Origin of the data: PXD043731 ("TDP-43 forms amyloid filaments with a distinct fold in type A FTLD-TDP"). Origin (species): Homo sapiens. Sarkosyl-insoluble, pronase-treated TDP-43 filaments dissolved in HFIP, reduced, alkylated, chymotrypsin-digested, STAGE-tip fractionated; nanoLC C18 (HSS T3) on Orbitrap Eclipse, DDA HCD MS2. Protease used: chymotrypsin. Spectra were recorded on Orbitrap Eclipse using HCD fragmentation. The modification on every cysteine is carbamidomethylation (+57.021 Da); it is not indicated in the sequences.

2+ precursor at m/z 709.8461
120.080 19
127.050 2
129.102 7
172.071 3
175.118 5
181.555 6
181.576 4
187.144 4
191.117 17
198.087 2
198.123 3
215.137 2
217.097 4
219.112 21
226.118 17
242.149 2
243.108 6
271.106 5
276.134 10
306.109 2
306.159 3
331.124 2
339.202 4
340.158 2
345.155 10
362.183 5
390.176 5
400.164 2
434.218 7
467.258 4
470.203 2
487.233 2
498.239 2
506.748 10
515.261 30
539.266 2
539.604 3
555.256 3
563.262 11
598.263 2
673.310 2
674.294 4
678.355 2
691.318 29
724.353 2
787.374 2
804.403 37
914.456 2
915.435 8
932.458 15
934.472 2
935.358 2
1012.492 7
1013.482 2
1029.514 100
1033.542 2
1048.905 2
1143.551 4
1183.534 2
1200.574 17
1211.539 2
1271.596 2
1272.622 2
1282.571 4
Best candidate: FAGNPQLQEQMR
Confidence: 0.99
Modifications: none
Share of listed intensity explained: 83%
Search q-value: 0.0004
Specificity: one end was not made by the enzyme
Interpreted peaks: 175.12 = y1, 306.16 = y2, 434.22 = y3, 563.26 = y4, 691.32 = y5, 804.40 = y6, 932.46 = y7, 1029.51 = y8, 515.26 = y8++, 1143.55 = y9, 1200.57 = y10, 219.11 = b2, 276.13 = b3, 390.18 = b4, 487.23 = b5, 673.31 = y5-H2O, 674.29 = y5-NH3, 787.37 = y6-NH3, 914.46 = y7-H2O, 915.44 = y7-NH3, 1012.49 = y8-NH3, 506.75 = y8-NH3++, 470.20 = b5-NH3, 598.26 = b6-NH3, 191.12 = a2, 362.18 = a4, 172.07 = internal GN, 198.12 = internal PQ-CO, 226.12 = internal PQ, 242.15 = internal QL, 243.11 = internal AGN, 339.20 = internal PQL, 340.16 = internal NPQ, 467.26 = internal PQLQ, 120.08 = imm(F)